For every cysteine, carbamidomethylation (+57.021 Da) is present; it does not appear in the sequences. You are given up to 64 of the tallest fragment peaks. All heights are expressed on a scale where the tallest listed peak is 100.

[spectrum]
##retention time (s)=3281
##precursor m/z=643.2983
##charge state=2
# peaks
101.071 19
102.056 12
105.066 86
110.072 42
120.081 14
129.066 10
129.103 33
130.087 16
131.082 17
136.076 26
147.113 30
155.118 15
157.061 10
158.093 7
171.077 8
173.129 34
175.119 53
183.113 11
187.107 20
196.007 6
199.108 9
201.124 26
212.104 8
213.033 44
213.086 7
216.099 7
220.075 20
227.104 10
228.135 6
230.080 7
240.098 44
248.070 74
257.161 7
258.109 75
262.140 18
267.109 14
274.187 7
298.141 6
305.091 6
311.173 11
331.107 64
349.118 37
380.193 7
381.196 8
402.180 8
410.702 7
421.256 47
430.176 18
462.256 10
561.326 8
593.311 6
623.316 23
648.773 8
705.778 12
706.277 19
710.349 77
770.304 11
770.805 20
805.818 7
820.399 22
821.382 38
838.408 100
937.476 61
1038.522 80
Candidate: SCTVQSSDFVR [confident]
PTMs: only the fixed ones; Chemical formula: C52H84N16O20S; Monoisotopic mass: 1284.5769 Da; Precursor mass error: +4.0 ppm; Bond coverage: 8 of 10; From protein: carnitine O-palmitoyltransferase (cpt-1, Q9U2F2); Protein's organism: Caenorhabditis elegans
Fragment ions: 838.408 -> y(7) | 1038.522 -> y(9) | 710.349 -> y(6) | 248.070 -> b(2) | 331.107 -> b(3)-H2O | 937.476 -> y(8) | 175.119 -> y(1) | 421.256 -> y(3) | 821.382 -> y(7)-NH3 | 349.118 -> b(3) | 173.129 -> TV-CO internal | 201.124 -> TV internal | 623.316 -> y(5) | 820.399 -> y(7)-H2O | 220.075 -> a(2) | 101.071 -> imm Q | 430.176 -> b(4)-H2O | 120.081 -> imm F | 183.113 -> TV-H2O internal | 410.702 -> y(7)-H2O(2+) | 257.161 -> y(2)-NH3 | 216.099 -> QS internal | 274.187 -> y(2) | 158.093 -> y(1)-NH3 | 228.135 -> VQ internal

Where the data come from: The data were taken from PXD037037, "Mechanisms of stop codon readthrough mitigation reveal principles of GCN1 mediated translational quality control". Species listed for the study: Caenorhabditis elegans and Homo sapiens. Digested with trypsin. The instrument in this experiment was Q Exactive HF; ions were fragmented by HCD.